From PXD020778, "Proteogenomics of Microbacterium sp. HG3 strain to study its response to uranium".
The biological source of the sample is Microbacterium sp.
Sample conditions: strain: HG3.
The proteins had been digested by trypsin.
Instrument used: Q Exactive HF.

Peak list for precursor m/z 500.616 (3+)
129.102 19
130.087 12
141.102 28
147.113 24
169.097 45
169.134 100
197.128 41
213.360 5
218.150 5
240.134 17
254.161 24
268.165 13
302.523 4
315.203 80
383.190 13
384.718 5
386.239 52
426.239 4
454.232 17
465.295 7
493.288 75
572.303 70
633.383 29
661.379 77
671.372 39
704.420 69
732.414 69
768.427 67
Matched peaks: 147.11 (y1) | 218.15 (y2) | 315.20 (y3) | 386.24 (y4) | 572.30 (y6) | 671.37 (y7) | 768.43 (y8) | 384.72 (y8^2+) | 254.16 (b2) | 493.29 (b5) | 661.38 (b7) | 732.41 (b8) | 129.10 (y1-18) | 130.09 (y1-17) | 465.30 (a5) | 633.38 (a7) | 704.42 (a8) | 141.10 (internal PA-28) | 169.10 (internal PA) | 169.13 (internal PV-28) | 197.13 (internal PV) | 240.13 (internal PAA) | 268.17 (internal APV) | 383.19 (internal PVAD) | 454.23 (internal PVADA)
Top hit: PRPAAPAAPVADAPAK [90%]
PTMs: none | Formula: C67H110N20O19 | Matched intensity: 99%